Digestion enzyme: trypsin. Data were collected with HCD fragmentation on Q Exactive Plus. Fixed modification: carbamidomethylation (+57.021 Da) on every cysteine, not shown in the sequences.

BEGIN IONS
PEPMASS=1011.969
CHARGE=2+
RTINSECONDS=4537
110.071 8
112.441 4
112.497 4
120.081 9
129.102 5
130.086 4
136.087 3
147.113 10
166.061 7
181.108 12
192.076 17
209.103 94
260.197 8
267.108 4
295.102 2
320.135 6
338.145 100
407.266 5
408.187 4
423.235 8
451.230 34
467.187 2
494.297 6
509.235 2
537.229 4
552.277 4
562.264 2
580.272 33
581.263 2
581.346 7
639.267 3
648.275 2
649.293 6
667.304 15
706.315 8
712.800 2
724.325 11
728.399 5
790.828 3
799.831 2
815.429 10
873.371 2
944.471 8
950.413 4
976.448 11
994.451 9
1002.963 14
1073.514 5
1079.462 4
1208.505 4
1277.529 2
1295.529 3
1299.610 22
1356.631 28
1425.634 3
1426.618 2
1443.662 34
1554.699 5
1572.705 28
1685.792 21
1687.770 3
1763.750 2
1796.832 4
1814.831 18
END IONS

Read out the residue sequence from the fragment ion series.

With m/z 1011.969 and charge 2+, the precursor has a neutral mass of 2021.923 Da.

y fragments, read from the C-terminus, starting with one water and one proton (19.018):
y1 147.113: +128.095 = K
y2 260.197: +113.084 = L/I
y3 407.266: +147.069 = F
y4 494.297: +87.031 = S
y6 728.399: +234.102 = a gap, perhaps A + Y, or F + S, or H + P
y7 815.429: +87.030 = S
y8 944.471: +129.042 = E
y9 1073.514: +129.043 = E
y11 1299.610: +226.096 = a gap, perhaps E + P
y12 1356.631: +57.021 = G
y13 1443.662: +87.031 = S
y14 1572.705: +129.043 = E
y15 1685.792: +113.087 = L/I
y16 1814.831: +129.039 = E
The gap from the last y ion to the whole peptide (MH+) is 208.10, which corresponds to a gap, perhaps A + H

The b series goes from the N-terminus, and its starting value is a proton (1.007):
b2 209.103: +208.096 = a gap, perhaps A + H
b3 338.145: +129.042 = E
b4 451.230: +113.085 = L/I
b5 580.272: +129.042 = E
b6 667.304: +87.032 = S
b7 724.325: +57.021 = G
b9 950.413: +226.088 = a gap, perhaps E + P
b10 1079.462: +129.049 = E
b11 1208.505: +129.043 = E
b12 1295.529: +87.024 = S

Reading, N- to C-terminus: [208.096 Da]ELESG[226.088 Da]EES[234.102 Da]SFLK (unresolved stretches are given as masses). Any L could be I.

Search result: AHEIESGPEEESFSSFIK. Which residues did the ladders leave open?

- AH: calculated 208.096, observed 208.096
- PE: calculated 226.095, observed 226.088
- FS: calculated 234.100, observed 234.102
Calculated mass 2021.922 Da; observed 2021.923 Da.

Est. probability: 99%
Fragment ions: 110.07 imm H, 120.08 imm F, 129.10 y1-H2O, 130.09 y1-NH3, 147.11 y1, 181.11 a2, 209.10 b2, 260.20 y2, 267.11 int HE, 320.14 b3-H2O, 338.15 b3, 407.27 y3, 423.24 a4, 451.23 b4, 494.30 y4, 509.24 int HEIE, 552.28 a5, 562.26 b5-H2O, 580.27 b5, 639.27 b12-H2O 2+, 648.28 b12 2+, 649.29 b6-H2O, 667.30 b6, 706.32 b7-H2O, 712.80 b13-H2O 2+, 724.33 b7, 728.40 y6, 799.83 b15-H2O 2+, 815.43 y7, 873.37 b16-H2O 2+, 944.47 y8, 950.41 b9, 976.45 y17 2+, 1002.96 prec-H2O 2+, 1073.51 y9, 1079.46 b10, 1208.51 b11, 1277.53 b12-H2O, 1295.53 b12, 1299.61 y11, 1356.63 y12, 1443.66 y13, 1554.70 y14-H2O, 1572.71 y14, 1685.79 y15, 1763.75 b16, 1796.83 y16-H2O, 1814.83 y16